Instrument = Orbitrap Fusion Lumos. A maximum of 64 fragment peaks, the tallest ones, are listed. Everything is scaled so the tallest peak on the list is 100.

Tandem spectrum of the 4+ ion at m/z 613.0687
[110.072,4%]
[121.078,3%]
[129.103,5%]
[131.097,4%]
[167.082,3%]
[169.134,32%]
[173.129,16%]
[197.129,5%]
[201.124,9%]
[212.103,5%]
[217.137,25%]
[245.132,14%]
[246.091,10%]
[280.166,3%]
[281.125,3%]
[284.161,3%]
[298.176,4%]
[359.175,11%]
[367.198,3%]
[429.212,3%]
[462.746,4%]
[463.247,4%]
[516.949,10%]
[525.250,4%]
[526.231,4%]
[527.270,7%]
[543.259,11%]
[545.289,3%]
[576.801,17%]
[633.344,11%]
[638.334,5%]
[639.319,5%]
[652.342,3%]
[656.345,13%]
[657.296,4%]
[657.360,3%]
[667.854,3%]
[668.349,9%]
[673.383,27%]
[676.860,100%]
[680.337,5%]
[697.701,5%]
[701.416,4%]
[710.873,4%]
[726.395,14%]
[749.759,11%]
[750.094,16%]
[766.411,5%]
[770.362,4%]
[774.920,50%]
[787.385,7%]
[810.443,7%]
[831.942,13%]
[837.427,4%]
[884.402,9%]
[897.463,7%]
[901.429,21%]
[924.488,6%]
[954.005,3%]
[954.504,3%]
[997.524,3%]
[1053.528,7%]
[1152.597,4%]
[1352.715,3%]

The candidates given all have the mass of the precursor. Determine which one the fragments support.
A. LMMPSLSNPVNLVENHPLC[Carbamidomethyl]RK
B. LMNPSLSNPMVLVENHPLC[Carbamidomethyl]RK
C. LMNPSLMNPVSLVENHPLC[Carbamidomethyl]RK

Chosen: C (LMNPSLMNPVSLVENHPLC[Carbamidomethyl]RK).

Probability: 99%
What each peak is: [(676.860, "y(11)(2+)"), (774.920, "y(13)(2+)"), (169.134, "int PV-CO"), (673.383, "y(5)"), (217.137, "a(2)"), (901.429, "b(8)"), (576.801, "y(9)(2+)"), (173.129, "int SL-CO"), (726.395, "y(12)(2+)"), (245.132, "b(2)"), (656.345, "b(6)"), (831.942, "y(14)(2+)"), (543.259, "b(5)"), (633.344, "y(10)(2+)"), (359.175, "b(3)"), (516.949, "y(13)(3+)"), (246.091, "int MN"), (884.402, "b(8)-NH3"), (201.124, "int SL"), (668.349, "y(11)-NH3(2+)"), (810.443, "y(6)"), (527.270, "y(8)(2+)"), (1053.528, "y(8)"), (787.385, "b(7)"), (897.463, "y(15)(2+)"), (924.488, "y(7)"), (766.411, "y(13)-NH3(2+)"), (697.701, "y(18)(3+)"), (197.129, "int PV"), (638.334, "b(6)-H2O"), (212.103, "int NP"), (129.103, "y(1)-H2O"), (639.319, "b(6)-NH3"), (1152.597, "y(9)"), (526.231, "b(5)-NH3"), (463.247, "y(3)"), (462.746, "y(7)(2+)"), (298.176, "int PSL"), (770.362, "b(7)-NH3"), (525.250, "b(5)-H2O"), (110.072, "imm(H)"), (954.504, "y(16)(2+) isotope"), (280.166, "int PSL-H2O"), (284.161, "int PVS"), (667.854, "y(11)-H2O(2+)"), (997.524, "y(17)(2+)"), (1352.715, "y(11)"), (954.005, "y(16)(2+)"), (429.212, "int PSLM")]